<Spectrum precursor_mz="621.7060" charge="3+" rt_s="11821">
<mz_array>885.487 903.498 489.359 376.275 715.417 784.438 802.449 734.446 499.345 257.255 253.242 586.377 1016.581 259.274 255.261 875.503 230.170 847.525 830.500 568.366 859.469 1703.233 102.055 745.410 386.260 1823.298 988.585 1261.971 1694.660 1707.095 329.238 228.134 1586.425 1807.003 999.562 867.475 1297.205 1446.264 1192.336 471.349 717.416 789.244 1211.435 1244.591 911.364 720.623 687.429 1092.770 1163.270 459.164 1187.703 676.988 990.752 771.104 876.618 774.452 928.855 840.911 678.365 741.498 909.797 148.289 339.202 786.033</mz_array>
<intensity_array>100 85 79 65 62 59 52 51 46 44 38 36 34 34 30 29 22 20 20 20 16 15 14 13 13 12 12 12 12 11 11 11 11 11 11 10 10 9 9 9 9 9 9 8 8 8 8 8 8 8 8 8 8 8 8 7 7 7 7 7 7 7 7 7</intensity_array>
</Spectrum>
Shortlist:
#1 [+229.1629]-VGLSESTLLNMLK[+229.1629] (prob. 0.99)
Modified residues: a TMT 6/10/11-plex tag on the N-terminus and a TMT 6/10/11-plex tag on K13 | Cleavages seen: 11 of 12 | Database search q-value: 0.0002 | Residues whose order the peaks leave open: N10-M11
Ion assignments:
y1	376.28
y2	489.36
y4	734.45
y5	847.53
b1	329.24
b2	386.26
b3	499.35
b4	586.38
b5	715.42
b6	802.45
b7	903.50
b8	1016.58
y4-NH3	717.42
y5-NH3	830.50
b4-H2O	568.37
b6-H2O	784.44
b7-H2O	885.49
a3	471.35
a6	774.45
a7	875.50
a8	988.59
LN internal	228.13
imm(E)	102.06
cleaved tag	230.17

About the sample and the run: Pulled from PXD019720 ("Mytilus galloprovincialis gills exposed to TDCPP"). The analysed material came from Mytilus galloprovincialis. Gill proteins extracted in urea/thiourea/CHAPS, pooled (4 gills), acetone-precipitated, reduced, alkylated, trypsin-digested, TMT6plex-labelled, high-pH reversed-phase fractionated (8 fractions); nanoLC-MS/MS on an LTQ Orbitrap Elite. Experimental condition: run type: fraction series; material: gills; mixed conditions: control, solvent control (acetone) and TDCPP 10 µg/L at 7 and 28 days; extract: high pH reversed-phase peptide fraction; fraction: fraction 7. The enzyme used for digestion was trypsin. Data were collected on LTQ Orbitrap Elite.